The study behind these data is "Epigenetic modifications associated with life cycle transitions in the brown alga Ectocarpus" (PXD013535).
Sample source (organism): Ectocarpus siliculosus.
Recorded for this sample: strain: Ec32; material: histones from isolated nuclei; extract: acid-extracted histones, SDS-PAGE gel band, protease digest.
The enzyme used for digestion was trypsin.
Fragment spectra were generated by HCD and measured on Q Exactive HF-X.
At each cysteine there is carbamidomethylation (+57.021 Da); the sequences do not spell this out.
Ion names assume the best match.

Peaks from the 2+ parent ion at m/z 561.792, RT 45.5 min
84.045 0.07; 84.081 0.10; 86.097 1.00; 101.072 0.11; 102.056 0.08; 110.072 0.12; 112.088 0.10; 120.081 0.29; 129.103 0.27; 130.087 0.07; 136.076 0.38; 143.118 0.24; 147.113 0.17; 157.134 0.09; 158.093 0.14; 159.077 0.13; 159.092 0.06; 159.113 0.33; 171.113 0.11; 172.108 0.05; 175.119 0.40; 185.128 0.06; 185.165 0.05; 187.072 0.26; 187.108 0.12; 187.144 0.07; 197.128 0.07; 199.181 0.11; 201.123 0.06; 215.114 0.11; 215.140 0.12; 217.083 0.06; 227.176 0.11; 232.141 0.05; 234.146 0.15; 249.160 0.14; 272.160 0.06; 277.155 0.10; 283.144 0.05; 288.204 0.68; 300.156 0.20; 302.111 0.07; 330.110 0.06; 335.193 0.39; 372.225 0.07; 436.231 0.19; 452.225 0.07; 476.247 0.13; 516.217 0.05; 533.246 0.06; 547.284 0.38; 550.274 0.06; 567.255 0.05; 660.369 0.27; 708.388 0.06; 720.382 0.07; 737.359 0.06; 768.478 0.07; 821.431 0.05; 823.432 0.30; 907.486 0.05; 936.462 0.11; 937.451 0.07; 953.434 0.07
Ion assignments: y1 +R at 175.119, y4 +ATE at 476.247, y5 +A at 547.284, y6 +L at 660.369, y7 +Y at 823.432, b2 +GE at 187.072, b3 +I at 300.156, y1-NH3 at 158.093, a2 at 159.077, a3 at 272.160, imm E-H2O at 84.045, imm L/I at 86.097, imm E at 102.056, imm R-NH3 at 112.088, imm Y at 136.076
ID: GEIYLAATER
Match confidence: 0.99
Modifications: none; Theoretical neutral mass: 1121.5717 Da; Cleavages seen: 6 of 9; From protein: Nicotinanamine aminotransferase A (OsNAAT1, D7G750); Location: 27-36; Organism: Ectocarpus siliculosus; Observed mass: 1121.569 Da; Residues whose order the peaks leave open: G1-E2, A7-E9